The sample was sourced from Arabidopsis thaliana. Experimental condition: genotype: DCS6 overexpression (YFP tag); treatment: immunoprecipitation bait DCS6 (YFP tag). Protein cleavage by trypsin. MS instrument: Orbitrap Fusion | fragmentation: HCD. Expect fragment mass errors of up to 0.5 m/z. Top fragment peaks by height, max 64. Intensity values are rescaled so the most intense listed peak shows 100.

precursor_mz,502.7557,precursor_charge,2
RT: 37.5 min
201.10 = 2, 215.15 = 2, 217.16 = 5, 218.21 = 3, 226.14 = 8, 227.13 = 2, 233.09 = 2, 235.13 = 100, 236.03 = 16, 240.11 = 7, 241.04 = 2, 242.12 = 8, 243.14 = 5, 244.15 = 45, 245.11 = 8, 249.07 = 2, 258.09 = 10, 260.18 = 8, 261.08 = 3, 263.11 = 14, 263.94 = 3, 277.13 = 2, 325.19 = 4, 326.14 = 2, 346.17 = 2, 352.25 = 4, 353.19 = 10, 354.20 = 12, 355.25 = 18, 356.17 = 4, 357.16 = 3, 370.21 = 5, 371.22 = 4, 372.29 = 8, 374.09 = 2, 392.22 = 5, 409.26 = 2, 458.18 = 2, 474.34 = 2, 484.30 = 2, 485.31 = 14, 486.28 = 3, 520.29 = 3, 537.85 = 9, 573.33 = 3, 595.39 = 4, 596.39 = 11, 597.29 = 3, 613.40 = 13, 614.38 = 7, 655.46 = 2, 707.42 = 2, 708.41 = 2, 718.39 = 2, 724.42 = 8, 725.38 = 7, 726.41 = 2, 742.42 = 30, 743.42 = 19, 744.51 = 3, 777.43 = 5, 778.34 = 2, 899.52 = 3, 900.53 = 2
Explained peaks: 226.14: y2-H2O | 235.13: a2 | 244.15: y2 | 263.11: b2 | 354.20: y3-H2O | 355.25: y3-NH3 | 356.17: y3-NH3 isotope | 372.29: y3 | 374.09: b3-H2O | 392.22: b3 | 485.31: y4 | 486.28: y4 isotope | 520.29: b4 | 595.39: y5-H2O | 596.39: y5-NH3 | 597.29: y5-NH3 isotope | 613.40: y5 | 724.42: y6-H2O | 742.42: y6
Match: DFEQIQPK
Confidence: 0.99
Runners-up: nothing close
Elemental formula: C45H69N11O15
Error: -0.6 ppm
Precursor neutral mass: 1003.497 Da